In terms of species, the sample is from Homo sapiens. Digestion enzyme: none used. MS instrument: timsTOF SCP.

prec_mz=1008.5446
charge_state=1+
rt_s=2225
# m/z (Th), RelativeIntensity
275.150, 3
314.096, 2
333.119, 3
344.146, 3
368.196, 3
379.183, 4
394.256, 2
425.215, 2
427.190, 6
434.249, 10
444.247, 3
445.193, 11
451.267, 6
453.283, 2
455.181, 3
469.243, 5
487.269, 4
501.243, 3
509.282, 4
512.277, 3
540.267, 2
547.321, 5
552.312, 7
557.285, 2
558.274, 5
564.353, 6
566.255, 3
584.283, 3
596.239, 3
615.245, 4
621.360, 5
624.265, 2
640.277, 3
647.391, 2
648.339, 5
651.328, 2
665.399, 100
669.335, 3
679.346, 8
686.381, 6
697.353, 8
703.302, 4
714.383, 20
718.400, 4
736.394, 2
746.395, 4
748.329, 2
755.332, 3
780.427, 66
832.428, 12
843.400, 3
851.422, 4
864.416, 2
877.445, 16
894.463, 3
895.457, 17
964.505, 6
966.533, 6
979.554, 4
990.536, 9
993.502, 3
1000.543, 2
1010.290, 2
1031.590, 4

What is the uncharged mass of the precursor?
1007.537 Da. Working: subtract the proton mass 1.00728 from the m/z, then multiply by 1.

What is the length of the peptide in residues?
8 amino acid residues.

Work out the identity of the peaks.
y3+ +RYL 451.267
y4+ +I 564.353
y5+ +T 665.399
y6+ +D 780.427
y7+ +D 895.457
b3+ +IDD 344.146
b4+ +T 445.193
b5+ +I 558.274
b6+ +R 714.383
b7+ +Y 877.445
y4-NH3+ 547.321
y5-H2O+ 647.391
b5-H2O+ 540.267
b6-NH3+ 697.353
a6+ 686.381
precursor-H2O+ 990.536

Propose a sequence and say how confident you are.
1) IDDTIRYL	high

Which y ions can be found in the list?
y3, y4, y5, y6 and y7.

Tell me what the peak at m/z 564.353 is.
Peak m/z 564.353 -> y4+: the last 4 residues (IRYL), charge 1+.

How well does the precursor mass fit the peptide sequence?
The expected m/z is 1008.5360, making the error +8.5 ppm.